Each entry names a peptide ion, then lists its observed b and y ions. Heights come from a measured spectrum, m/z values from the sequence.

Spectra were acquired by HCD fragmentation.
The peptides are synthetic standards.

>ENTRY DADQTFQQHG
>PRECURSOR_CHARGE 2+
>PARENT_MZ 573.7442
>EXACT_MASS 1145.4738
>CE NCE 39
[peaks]
> x=187.071 y=77 (b(2))
> x=213.098 y=100 (y(2))
> x=302.098 y=24 (b(3))
> x=341.157 y=20 (y(3))
> x=359.169 y=4 (y(6)^2+)
> x=469.215 y=18 (y(4))
> x=531.205 y=2 (b(5))
> x=616.284 y=30 (y(5))
> x=717.331 y=26 (y(6))
> x=845.390 y=2 (y(7))
> x=960.417 y=5 (y(8))

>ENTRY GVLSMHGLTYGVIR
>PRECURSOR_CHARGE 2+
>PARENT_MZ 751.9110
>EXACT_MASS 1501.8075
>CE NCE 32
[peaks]
> x=157.097 y=10 (b(2))
> x=175.119 y=13 (y(1))
> x=270.181 y=12 (b(3))
> x=288.203 y=3 (y(2))
> x=357.213 y=13 (b(4))
> x=387.271 y=1 (y(3))
> x=444.293 y=7 (y(4))
> x=488.254 y=2 (b(5))
> x=508.288 y=66 (y(9)^2+)
> x=573.808 y=10 (y(10)^2+)
> x=607.356 y=9 (y(5))
> x=608.313 y=4 (b(12)^2+)
> x=617.324 y=25 (y(11)^2+)
> x=625.313 y=12 (b(6))
> x=664.855 y=4 (b(13)^2+)
> x=673.866 y=30 (y(12)^2+)
> x=682.334 y=6 (b(7))
> x=708.404 y=23 (y(6))
> x=723.400 y=3 (y(13)^2+)
> x=795.418 y=4 (b(8))
> x=821.488 y=17 (y(7))
> x=878.509 y=100 (y(8))
> x=896.466 y=2 (b(9))
> x=1015.568 y=65 (y(9))
> x=1059.529 y=2 (b(10))
> x=1116.551 y=3 (b(11))
> x=1146.609 y=18 (y(10))
> x=1215.619 y=5 (b(12))
> x=1233.641 y=27 (y(11))
> x=1328.703 y=2 (b(13))
> x=1346.725 y=6 (y(12))

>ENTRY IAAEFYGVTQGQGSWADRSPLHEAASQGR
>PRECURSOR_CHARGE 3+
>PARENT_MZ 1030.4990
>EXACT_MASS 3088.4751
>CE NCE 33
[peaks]
> x=175.119 y=23 (y(1))
> x=185.128 y=40 (b(2))
> x=256.166 y=21 (b(3))
> x=385.208 y=13 (b(4))
> x=589.305 y=19 (y(6))
> x=654.842 y=38 (y(12)^2+)
> x=718.348 y=13 (y(7))
> x=747.874 y=11 (y(14)^2+)
> x=840.914 y=9 (y(15)^2+)
> x=884.430 y=17 (y(16)^2+)
> x=912.940 y=22 (y(17)^2+)
> x=1005.480 y=34 (y(19)^2+)
> x=1069.510 y=31 (y(20)^2+)
> x=1120.034 y=71 (y(21)^2+)
> x=1169.568 y=18 (y(22)^2+)
> x=1198.078 y=100 (y(23)^2+)
> x=1251.096 y=11 (b(23)^2+)
> x=1279.610 y=65 (y(24)^2+)
> x=1353.144 y=36 (y(25)^2+)
> x=1453.184 y=13 (y(27)^2+)

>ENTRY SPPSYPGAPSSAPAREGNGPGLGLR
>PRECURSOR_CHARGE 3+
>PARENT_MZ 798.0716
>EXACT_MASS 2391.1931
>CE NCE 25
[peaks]
> x=175.119 y=2 (y(1))
> x=185.092 y=20 (b(2))
> x=282.145 y=3 (b(3))
> x=369.177 y=5 (b(4))
> x=532.240 y=19 (b(5))
> x=647.355 y=1 (y(13)^2+)
> x=757.352 y=3 (b(8))
> x=818.432 y=12 (y(17)^2+)
> x=853.950 y=2 (y(18)^2+)
> x=882.461 y=6 (y(19)^2+)
> x=930.987 y=100 (y(20)^2+)
> x=1012.519 y=8 (y(21)^2+)
> x=1056.035 y=11 (y(22)^2+)
> x=1104.561 y=50 (y(23)^2+)